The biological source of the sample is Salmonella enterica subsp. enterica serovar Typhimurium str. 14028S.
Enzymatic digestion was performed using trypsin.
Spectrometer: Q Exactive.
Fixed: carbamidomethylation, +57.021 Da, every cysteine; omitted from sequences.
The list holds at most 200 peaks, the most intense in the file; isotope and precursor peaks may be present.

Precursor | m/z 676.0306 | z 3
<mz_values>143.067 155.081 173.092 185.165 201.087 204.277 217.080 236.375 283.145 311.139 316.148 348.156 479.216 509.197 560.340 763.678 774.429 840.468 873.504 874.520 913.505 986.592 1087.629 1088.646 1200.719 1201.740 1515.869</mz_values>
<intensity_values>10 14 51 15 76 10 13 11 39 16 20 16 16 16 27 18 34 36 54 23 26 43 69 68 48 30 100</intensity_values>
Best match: AEFYSEVLTLVVDGKEVK [0.99]
Mods: none; Elemental formula: C93H148N20O30; Monoisotopic mass: 2025.0670 Da; Intensity explained: 72%; Bonds covered: 9 of 17; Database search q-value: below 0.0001; Measured neutral mass: 2025.070 Da; Order taken from the database: A1-E2, S5-V7, V12-D13, G14-K18
Fragment annotation: 560.340: y5, 774.429: y7 +VD, 873.504: y8 +V, 986.592: y9 +L, 1087.629: y10 +T, 1200.719: y11 +L, 1515.869: y14 +SEV, 913.505: y16++ +FY, 201.087: b2 +AE, 348.156: b3 +F, 173.092: a2, 217.080: int(SE), 283.145: int(FY-CO), 311.139: int(FY), 316.148: int(SEV), 479.216: int(YSEV)